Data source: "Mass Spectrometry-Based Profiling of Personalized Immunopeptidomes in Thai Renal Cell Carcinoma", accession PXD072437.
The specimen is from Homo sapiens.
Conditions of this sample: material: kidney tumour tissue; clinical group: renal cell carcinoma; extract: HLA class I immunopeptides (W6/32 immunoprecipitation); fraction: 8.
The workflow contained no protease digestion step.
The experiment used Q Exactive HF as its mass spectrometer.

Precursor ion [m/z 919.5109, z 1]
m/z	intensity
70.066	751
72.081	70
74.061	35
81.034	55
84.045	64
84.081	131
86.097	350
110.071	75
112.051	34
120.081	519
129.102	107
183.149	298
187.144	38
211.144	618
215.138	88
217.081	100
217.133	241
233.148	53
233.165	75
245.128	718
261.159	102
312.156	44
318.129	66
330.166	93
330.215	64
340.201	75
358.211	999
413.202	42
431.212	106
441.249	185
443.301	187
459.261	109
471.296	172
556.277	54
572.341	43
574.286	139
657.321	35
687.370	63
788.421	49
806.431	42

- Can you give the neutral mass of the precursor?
  Evaluating 1 × (m/z − 1.00728) gives 918.504 Da.

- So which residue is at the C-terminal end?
  That is leucine or isoleucine (L/I).

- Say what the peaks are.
  m/z 233.148: y2 +TI
m/z 806.431: y7
m/z 211.144: b2 +LP
m/z 358.211: b3 +F
m/z 471.296: b4 +L
m/z 572.341: b5 +T
m/z 687.370: b6 +D
m/z 788.421: b7 +T
m/z 215.138: y2-H2O
m/z 330.166: y3-H2O
m/z 431.212: y4-H2O
m/z 183.149: a2
m/z 330.215: a3
m/z 443.301: a4
m/z 217.081: internal TD
m/z 217.133: internal PF-CO
m/z 233.165: internal FL-CO
m/z 245.128: internal PF
m/z 261.159: internal FL
m/z 318.129: internal TDT
m/z 459.261: internal PFLT
m/z 574.286: internal PFLTD
m/z 70.066: imm. P
m/z 74.061: imm. T
m/z 86.097: imm. L/I
m/z 120.081: imm. F

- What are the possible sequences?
    LPFLTDTI (99%)

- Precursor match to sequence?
  Calc. m/z 919.5135, error -2.8 ppm.

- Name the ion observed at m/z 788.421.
  m/z 788.421 is b7: the first 7 residues (LPFLTDT), charge 1+.